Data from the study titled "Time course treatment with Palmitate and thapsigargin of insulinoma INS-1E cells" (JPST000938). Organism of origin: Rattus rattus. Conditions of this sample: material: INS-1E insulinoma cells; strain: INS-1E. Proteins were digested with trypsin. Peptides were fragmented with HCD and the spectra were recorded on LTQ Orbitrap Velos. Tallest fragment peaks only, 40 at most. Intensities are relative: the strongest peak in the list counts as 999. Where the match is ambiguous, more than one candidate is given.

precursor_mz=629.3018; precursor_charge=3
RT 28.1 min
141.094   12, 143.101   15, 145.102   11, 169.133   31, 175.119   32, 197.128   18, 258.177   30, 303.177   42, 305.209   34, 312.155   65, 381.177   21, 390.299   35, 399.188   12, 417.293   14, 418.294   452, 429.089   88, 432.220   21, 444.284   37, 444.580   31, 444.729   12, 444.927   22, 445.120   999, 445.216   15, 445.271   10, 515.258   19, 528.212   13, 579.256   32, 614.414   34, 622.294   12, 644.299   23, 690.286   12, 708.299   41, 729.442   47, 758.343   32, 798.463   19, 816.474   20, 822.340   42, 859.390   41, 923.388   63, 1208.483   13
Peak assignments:
m/z 175.119: y1 +R
m/z 303.177: y2 +Q
m/z 432.220: y3 +E
m/z 579.256: y4 +M[Oxidation]
m/z 708.299: y5 +E
m/z 822.340: y6 +N
m/z 923.388: y7 +T
m/z 418.294: b1 +[iTRAQ8plex]-I
m/z 614.414: b3 +PV
m/z 729.442: b4 +D
m/z 816.474: b5 +S
m/z 515.258: y4-CH4SO
m/z 644.299: y5-CH4SO
m/z 690.286: y5-H2O
m/z 758.343: y6-CH4SO
m/z 859.390: y7-CH4SO
m/z 1208.483: y10-CH4SO
m/z 798.463: b5-H2O
m/z 390.299: a1
m/z 312.155: int PVD
m/z 399.188: int PVDS
m/z 305.209: whole tag
Hits:
1. [iTRAQ8plex]-IPVDSM[Oxidation]TNEM[Oxidation]EQR, probability 0.99
Modifications: an iTRAQ 8-plex tag on the N-terminus, oxidation on M6 and oxidation on M10
Elemental formula: C69[13C]7H128N21[15N]O29S2
Precursor error: -1.5 ppm
Intensity explained: 45%
Cleavages seen: 11 of 12
Source protein: Integrator complex subunit 7 (Ints7, A0ABK0LTG8)
Residues: 876-888
Measured neutral mass: 1884.884 Da
Stretches of unproven order: P2-V3